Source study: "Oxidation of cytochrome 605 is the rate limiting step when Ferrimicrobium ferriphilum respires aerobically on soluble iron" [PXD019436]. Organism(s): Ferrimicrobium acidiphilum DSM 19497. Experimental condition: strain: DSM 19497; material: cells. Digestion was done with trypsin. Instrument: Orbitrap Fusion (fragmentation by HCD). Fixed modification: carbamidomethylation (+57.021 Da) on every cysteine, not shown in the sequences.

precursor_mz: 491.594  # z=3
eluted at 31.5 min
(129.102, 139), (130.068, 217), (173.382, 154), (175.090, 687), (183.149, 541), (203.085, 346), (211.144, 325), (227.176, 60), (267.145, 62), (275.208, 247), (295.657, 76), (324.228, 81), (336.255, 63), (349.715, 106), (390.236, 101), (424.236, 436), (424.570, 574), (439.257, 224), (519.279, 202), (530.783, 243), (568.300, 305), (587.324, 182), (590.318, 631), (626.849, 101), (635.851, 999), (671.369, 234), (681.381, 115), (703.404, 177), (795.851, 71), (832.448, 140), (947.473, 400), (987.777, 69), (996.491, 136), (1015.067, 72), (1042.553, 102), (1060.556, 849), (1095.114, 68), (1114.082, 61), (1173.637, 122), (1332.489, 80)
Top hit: MAPILDEIAEDKK, near certain, 99%
Modifications: none
Cleavages seen: 11 of 12
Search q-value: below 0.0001
Protein: Thioredoxin (trxA2, A0A0D8FT52)
Location: 39-51
Specificity: one end was not made by the enzyme
Annotated peaks:
275.208 → y2 +KK
390.236 → y3 +D
519.279 → y4 +E
590.318 → y5 +A
703.404 → y6 +I
832.448 → y7 +E
947.473 → y8 +D
1060.556 → y9 +L
530.783 → y9(2+)
1173.637 → y10 +I
587.324 → y10(2+)
635.851 → y11(2+) +P
424.236 → y11(3+)
671.369 → y12(2+) +A
203.085 → b2 +MA
129.102 → y1-H2O
1042.553 → y9-H2O
626.849 → y11-H2O(2+)
175.090 → a2
183.149 → int. PI-CO
211.144 → int. PI
227.176 → int. IL
324.228 → int. PIL
439.257 → int. PILD
568.300 → int. PILDE
681.381 → int. PILDEI
424.570 → y11(3+) 13C